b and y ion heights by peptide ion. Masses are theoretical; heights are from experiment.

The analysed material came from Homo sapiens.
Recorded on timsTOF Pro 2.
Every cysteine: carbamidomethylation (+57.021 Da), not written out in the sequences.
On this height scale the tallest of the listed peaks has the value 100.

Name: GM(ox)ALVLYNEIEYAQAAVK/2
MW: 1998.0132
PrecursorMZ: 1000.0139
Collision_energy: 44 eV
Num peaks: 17
276.101 93 b3
388.255 100 y4
389.185 69 b4
488.254 55 b5
516.314 64 y5
587.351 50 y6
601.338 53 b6
750.414 53 y7
764.401 58 b7
878.444 62 b8
879.457 38 y8
992.541 67 y9
1007.487 56 b9
1120.571 37 b10
1121.584 43 y10
1249.613 56 b11
1511.774 56 y13

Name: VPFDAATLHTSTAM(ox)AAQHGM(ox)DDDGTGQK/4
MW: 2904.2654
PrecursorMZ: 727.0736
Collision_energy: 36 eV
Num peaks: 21
275.171 58 y2
459.224 99 b4
476.748 72 b9++
490.262 80 y5
527.272 66 b10++
588.733 68 y11++
601.298 65 b6
702.346 60 b7
720.316 79 y7
723.799 60 y14++
765.867 78 b15++
815.430 6 b8
832.836 46 y16++
835.343 54 y8
883.359 100 y17++
926.875 71 y18++
982.378 36 y9
1039.400 41 y10
1045.929 31 y20++
1093.486 22 b21++
1375.554 30 y13

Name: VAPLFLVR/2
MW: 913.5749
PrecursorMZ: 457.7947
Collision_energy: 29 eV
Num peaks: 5
387.271 40 y3
534.340 89 y4
647.424 92 y5
744.477 100 y6
815.514 42 y7

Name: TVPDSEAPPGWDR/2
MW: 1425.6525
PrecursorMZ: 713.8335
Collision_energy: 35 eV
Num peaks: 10
533.247 40 y4
629.278 26 b6
630.299 5 y5
700.315 47 b7
727.352 100 y6
798.389 39 y7
927.432 21 y8
1014.464 25 y9
1129.491 25 y10
1226.544 59 y11

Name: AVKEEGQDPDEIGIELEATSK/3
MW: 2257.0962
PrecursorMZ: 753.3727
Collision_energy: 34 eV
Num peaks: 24
406.230 100 y4
428.250 29 b4
530.798 44 y10++
535.272 62 y5
557.293 46 b5
599.765 83 b11++
614.314 35 b6
648.356 52 y6
656.307 32 b12++
684.818 47 b13++
701.359 42 y13++
741.360 53 b14++
742.373 50 b7
758.872 49 y14++
777.399 46 y7
857.400 13 b8
890.483 14 y8
947.504 42 y9
962.463 42 b18++
1044.503 26 y19++
1060.589 54 y10
1069.480 30 b10
1189.631 37 y11
1198.522 28 b11

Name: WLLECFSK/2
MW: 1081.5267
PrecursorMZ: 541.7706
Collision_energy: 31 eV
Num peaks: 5
300.171 64 b2
541.244 100 y4
670.286 62 y5
783.371 80 y6
896.455 80 y7

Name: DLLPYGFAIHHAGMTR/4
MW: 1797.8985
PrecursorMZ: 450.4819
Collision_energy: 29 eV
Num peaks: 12
405.195 73 y7++
407.207 46 y3
464.229 100 y4
497.256 56 y9++
535.266 63 y5
570.790 64 y10++
599.301 59 y11++
672.325 58 y6
680.833 49 y12++
809.384 60 y7
922.468 40 y8
993.505 33 y9

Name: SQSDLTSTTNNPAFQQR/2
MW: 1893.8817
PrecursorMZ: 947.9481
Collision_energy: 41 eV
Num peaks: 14
303.178 34 y2
418.157 74 b4
431.236 100 y3
531.241 62 b5
578.305 69 y4
632.289 79 b6
649.342 42 y5
746.394 55 y6
1035.459 32 b10
1075.528 41 y9
1176.576 32 y10
1263.608 42 y11
1364.655 45 y12
1477.739 67 y13